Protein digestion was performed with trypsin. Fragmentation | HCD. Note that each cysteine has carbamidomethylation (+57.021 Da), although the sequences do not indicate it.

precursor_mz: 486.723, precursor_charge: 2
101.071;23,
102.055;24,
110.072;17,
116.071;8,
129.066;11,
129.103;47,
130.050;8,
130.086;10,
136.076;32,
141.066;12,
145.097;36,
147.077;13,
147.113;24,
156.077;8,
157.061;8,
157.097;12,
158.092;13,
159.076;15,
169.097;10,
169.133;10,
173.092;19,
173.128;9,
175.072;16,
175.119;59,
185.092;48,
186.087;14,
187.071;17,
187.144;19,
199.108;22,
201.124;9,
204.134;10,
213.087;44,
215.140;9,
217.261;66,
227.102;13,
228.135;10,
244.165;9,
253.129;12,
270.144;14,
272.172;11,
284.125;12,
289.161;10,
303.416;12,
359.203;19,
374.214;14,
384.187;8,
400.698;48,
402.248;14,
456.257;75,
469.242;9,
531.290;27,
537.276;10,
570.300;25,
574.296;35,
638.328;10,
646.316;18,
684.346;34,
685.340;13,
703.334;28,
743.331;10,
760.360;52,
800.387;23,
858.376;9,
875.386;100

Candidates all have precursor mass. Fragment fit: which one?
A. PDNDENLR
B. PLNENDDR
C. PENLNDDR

Answer: A
How many b and y ions match? 7 for A, 2 for B and 3 for C.

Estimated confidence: 0.99
Fragment matches: 102.055 (imm(E)); 158.092 (y1-NH3); 175.119 (y1); 185.092 (a2); 213.087 (b2); 402.248 (y3); 531.290 (y4); 646.316 (y5); 743.331 (y6-NH3); 760.360 (y6); 875.386 (y7)